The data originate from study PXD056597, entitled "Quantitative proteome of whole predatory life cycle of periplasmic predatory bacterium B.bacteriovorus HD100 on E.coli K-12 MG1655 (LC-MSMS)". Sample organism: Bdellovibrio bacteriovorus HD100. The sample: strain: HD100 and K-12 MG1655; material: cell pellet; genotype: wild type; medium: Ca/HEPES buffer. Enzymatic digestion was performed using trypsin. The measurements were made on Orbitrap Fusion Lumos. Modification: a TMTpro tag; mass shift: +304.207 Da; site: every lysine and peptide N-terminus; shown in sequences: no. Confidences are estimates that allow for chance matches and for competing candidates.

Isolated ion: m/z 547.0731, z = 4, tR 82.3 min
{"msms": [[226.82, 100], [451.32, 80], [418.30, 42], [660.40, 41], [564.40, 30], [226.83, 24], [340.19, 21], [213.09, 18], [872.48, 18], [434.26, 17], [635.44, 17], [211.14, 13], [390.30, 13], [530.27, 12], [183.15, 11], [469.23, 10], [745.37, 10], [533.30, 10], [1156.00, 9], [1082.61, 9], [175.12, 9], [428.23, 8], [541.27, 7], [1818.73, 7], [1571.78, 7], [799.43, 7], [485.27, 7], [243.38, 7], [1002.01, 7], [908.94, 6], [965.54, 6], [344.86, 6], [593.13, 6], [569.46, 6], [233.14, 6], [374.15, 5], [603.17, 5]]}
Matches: {"IQNPDPLPLEEAIK": "high, 99%"}
Molecular formula: C87[13C]14H167N19[15N]4O29
Calculated monoisotopic mass: 2184.2651 Da
Error: -0.8 ppm
Share of listed intensity explained: 52%
Bonds covered: 7 of 13
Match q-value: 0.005
Species: Bdellovibrio bacteriovorus
Measured neutral mass: 2184.263 Da
Order not fixed by the main ion series: Q2-N3, P4-D5, P6-L7, P8-E11
Labelled peaks:
internal PL-CO: 183.15
internal PL: 211.14
internal PD: 213.09
internal PLE: 340.19
a1: 390.30
b1: 418.30
y1: 451.32
internal PLEE: 469.23
y2: 564.40
y3: 635.44
b3: 660.40
b5: 872.48
b7: 1082.61